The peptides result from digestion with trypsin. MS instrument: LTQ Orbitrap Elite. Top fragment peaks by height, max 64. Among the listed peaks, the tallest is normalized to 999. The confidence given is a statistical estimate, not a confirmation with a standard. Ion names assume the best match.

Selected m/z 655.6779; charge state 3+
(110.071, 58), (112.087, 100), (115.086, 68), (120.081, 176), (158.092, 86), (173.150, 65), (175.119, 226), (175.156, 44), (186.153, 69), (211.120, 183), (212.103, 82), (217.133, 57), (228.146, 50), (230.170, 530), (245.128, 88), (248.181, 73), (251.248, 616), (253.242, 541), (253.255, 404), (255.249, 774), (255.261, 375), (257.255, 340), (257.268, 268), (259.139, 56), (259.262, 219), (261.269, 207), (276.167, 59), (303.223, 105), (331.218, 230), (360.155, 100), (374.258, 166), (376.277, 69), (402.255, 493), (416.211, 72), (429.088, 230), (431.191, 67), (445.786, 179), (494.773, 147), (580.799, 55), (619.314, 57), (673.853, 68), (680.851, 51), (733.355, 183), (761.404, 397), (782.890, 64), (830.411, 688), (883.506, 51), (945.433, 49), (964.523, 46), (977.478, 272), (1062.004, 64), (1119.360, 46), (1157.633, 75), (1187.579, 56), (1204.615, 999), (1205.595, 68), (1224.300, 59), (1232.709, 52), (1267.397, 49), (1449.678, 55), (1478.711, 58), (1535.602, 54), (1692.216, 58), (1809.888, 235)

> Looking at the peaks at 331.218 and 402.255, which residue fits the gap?
The difference is 71.037, which corresponds to alanine (A), residue mass 71.037.

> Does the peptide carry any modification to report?
Yes, it has a TMT 6/10/11-plex tag on the N-terminus.

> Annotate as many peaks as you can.
175.119: y1 +R, 276.167: y2 +T, 619.314: y5 +TNQ, 733.355: y6 +N, 830.411: y7 +P, 977.478: y8 +F, 1204.615: y10 +AR, 331.218: b1 +(+229.16)-T, 402.255: b2 +A, 761.404: b5 +PFD, 494.773: b7²⁺ +AR, 673.853: b10²⁺ +FPN, 158.092: y1-NH3, 259.139: y2-NH3, 1449.678: y12-NH3, 303.223: a1, 374.258: a2, 360.155: internal PFD, 431.191: internal APFD, 112.087: R-NH3 immonium, 120.081: F immonium, 230.170: whole tag

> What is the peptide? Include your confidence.
(+229.16)-TAPFDARFPNTNQTR (secure, 99%)

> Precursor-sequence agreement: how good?
The theoretical m/z is 655.6762, which gives an error of +2.6 ppm.

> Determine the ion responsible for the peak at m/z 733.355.
m/z 733.355, ion y6, the last 6 residues (NTNQTR), charge 1+.

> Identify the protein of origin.
Cytochrome c oxidase subunit (A0A3Q2EID2), residues 14 to 28 (other genes whose proteins hold it: 2).